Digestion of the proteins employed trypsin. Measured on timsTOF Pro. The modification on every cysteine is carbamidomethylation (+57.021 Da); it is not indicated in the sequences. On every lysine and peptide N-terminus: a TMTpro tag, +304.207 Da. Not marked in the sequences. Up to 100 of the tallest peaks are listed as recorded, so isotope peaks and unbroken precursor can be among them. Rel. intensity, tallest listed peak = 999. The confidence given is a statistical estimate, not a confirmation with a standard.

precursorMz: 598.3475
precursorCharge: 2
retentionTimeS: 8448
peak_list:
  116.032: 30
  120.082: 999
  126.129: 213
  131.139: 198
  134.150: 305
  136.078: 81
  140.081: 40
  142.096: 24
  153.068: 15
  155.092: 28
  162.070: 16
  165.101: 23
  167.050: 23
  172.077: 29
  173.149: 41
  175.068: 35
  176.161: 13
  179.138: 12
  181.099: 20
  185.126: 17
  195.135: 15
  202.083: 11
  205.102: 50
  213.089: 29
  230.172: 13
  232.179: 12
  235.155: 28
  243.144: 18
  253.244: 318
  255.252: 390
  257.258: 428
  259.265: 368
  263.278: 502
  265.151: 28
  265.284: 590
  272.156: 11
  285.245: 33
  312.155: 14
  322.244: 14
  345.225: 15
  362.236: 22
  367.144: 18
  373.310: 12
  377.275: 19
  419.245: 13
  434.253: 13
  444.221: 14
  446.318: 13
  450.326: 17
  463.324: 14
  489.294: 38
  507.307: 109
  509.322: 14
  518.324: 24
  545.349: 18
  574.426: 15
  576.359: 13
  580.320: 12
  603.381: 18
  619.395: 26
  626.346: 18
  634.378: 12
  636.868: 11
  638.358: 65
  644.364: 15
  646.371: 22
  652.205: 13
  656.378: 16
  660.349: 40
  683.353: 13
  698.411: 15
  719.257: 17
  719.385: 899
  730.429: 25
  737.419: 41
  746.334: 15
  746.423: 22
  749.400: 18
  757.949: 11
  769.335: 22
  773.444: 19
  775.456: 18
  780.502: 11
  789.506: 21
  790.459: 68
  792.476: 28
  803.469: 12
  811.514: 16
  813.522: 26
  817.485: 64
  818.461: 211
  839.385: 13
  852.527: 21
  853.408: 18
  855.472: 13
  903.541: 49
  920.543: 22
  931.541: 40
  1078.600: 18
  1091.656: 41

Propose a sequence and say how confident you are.
TTPDVIFV (good, 90%)

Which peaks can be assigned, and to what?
[(265.151, "y2"), (507.307, "b2"), (719.385, "b4"), (818.461, "b5"), (931.541, "b6"), (1078.600, "b7"), (489.294, "b2-H2O"), (576.359, "a3"), (790.459, "a5"), (903.541, "a6"), (312.155, "internal-PDV"), (120.082, "imm(F)"), (126.129, "tag reporter"), (131.139, "tag reporter"), (134.150, "tag reporter")]

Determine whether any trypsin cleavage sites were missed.
None present.

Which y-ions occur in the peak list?
y2.

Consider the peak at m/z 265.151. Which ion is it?
The signal at m/z 265.151 is annotated y2: the last 2 residues (FV), charge 1+.

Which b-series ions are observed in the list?
b2, b4, b5, b6 and b7.